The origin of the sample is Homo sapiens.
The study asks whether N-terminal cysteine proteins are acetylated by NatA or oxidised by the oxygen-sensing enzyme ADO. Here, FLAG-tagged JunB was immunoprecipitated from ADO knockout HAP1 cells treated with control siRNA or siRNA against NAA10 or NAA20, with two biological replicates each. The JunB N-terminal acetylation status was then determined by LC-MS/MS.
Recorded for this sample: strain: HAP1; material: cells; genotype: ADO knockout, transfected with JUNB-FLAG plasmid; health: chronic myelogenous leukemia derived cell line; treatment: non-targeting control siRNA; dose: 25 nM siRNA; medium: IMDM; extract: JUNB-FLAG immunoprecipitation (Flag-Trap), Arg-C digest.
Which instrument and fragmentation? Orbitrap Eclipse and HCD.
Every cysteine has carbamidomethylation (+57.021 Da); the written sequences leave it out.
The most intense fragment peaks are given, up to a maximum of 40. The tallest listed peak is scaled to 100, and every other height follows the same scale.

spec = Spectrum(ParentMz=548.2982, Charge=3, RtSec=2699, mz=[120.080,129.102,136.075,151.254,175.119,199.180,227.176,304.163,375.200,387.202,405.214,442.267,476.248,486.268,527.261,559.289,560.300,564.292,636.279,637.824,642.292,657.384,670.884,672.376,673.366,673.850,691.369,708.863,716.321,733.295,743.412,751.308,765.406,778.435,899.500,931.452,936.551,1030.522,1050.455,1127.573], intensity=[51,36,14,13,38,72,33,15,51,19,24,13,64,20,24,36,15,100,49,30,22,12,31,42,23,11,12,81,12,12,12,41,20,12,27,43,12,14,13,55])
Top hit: LLAAFPVSKDDVPDR
Match confidence: secure
Close rivals: none
Modified residues: none | Bonds covered: 10 of 14 | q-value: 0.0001 | Neutral mass: 1641.873 Da | Order not shown by the fragments: S8-K9, P13-D14
Fragment assignments: 564.29 y10++, 708.86 y13++, 199.18 a2, 1127.57 y10, 120.08 F immonium, 931.45 y8, 175.12 y1, 227.18 b2, 637.82 y11++, 486.27 y4, 765.41 y14++, 387.20 y3, 1030.52 y9, 716.32 y6